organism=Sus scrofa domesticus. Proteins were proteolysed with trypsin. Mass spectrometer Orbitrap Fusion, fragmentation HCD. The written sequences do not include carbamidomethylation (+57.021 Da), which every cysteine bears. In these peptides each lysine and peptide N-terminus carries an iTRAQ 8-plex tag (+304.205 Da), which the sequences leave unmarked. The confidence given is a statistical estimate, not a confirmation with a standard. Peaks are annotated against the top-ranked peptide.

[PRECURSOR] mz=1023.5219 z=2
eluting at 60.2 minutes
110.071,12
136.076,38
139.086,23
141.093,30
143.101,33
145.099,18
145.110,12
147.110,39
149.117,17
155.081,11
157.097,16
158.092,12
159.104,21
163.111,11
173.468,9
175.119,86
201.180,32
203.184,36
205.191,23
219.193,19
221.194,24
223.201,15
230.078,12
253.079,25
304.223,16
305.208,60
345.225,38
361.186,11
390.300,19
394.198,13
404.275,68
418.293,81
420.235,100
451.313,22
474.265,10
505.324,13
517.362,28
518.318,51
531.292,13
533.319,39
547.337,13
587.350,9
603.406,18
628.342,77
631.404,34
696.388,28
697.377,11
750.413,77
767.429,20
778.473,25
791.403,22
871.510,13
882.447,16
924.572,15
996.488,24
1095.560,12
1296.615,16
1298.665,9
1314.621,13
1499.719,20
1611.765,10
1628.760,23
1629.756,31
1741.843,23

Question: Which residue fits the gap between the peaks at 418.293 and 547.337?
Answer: The interval measures 129.044 and matches glutamine (Q) with deamidation, residue mass 129.043.

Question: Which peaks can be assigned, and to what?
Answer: {"imm Y": 136.08, "y1-NH3": 158.09, "y1": 175.12, "y3": 345.23, "a1": 390.30, "b1": 418.29, "y4": 474.27, "b2": 547.34, "y5": 587.35, "y6": 750.41, "b9": 1296.62, "y11": 1314.62, "y13": 1499.72, "y14": 1628.76, "y14 M+1": 1629.76, "b13-NH3": 1741.84}

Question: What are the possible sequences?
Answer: IQ[Deamidated]GQGTYQDYLEGLR 0.99

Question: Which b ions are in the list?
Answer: b1, b2 and b9.